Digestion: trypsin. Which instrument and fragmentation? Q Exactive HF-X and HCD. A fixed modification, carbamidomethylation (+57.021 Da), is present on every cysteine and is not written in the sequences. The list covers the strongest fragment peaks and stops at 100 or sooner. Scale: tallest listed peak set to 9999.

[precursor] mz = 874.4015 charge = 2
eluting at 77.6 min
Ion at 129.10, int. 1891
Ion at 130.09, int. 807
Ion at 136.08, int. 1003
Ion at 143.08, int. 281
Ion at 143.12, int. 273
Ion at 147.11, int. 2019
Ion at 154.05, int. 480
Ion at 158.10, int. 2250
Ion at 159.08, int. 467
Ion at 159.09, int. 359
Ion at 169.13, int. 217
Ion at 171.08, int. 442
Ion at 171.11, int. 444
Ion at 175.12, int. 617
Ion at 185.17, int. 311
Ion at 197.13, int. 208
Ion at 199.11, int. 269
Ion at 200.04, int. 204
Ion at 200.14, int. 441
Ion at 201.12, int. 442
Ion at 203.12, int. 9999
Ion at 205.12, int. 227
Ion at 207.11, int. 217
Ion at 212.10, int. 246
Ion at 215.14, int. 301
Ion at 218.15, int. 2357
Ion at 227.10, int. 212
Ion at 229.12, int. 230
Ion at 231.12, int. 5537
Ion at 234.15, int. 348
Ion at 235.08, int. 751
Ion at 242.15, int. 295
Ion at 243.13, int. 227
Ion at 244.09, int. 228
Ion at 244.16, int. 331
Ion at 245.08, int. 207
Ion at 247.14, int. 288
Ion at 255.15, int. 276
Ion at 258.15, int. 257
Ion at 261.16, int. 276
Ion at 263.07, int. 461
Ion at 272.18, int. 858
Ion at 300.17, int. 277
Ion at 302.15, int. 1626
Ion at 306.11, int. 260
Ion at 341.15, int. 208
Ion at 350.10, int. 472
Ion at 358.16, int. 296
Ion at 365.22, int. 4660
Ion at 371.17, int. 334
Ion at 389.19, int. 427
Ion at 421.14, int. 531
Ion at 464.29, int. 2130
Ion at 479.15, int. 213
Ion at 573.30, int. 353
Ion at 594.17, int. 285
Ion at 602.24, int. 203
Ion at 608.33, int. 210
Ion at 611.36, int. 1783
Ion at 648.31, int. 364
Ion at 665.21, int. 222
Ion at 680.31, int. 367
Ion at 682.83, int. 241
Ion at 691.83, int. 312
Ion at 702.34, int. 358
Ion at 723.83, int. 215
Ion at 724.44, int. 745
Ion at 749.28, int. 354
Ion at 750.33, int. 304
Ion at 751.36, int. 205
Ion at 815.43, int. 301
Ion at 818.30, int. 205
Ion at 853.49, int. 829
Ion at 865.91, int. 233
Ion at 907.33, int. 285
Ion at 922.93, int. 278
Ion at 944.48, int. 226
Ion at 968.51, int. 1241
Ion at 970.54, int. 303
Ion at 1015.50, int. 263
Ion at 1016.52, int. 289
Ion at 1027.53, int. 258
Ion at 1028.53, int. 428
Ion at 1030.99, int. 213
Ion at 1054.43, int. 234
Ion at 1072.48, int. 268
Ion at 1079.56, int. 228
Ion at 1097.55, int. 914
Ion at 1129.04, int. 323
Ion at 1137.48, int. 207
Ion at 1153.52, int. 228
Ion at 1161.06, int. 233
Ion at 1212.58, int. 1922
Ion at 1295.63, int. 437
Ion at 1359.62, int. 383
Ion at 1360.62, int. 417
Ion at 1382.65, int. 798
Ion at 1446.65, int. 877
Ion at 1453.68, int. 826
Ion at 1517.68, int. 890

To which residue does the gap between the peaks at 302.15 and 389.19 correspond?
Observed 87.04, residue mass 87.03, matched to serine (S).

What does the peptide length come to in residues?
15 residues in total.

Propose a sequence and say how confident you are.
- MVASM(+15.99)DEDELFVFAK (high, 99%)

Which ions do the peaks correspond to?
{"y1-H2O": 129.10, "y1-NH3": 130.09, "int VA-CO": 143.12, "y1": 147.11, "int AS": 159.08, "int VA": 171.11, "y2-H2O": 200.14, "y2-NH3": 201.12, "a2": 203.12, "int EL-CO": 215.14, "y2": 218.15, "b2": 231.12, "int SM(+15.99)": 235.08, "int EL": 243.13, "int DE": 245.08, "int FV": 247.14, "int VAS": 258.15, "int LF": 261.16, "int M(+15.99)D": 263.07, "b3": 302.15, "int ASM(+15.99)": 306.11, "int SM(+15.99)D": 350.10, "int DEL": 358.16, "y3": 365.22, "b4-H2O": 371.17, "b4": 389.19, "int ASM(+15.99)D": 421.14, "y4": 464.29, "int SM(+15.99)DE": 479.15, "y5": 611.36, "y11-CH4SO^2": 648.31, "y11^2": 680.31, "y12-CH4SO^2": 691.83, "y12^2": 723.83, "y6": 724.44, "y13-H2O^2": 750.33, "y7": 853.49, "y8": 968.51, "y9": 1097.55, "y10": 1212.58, "y11": 1359.62, "y11 iso1": 1360.62, "y12-CH4SO": 1382.65, "y12": 1446.65, "y13-CH4SO": 1453.68, "y13": 1517.68}

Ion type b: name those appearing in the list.
b2, b3 and b4.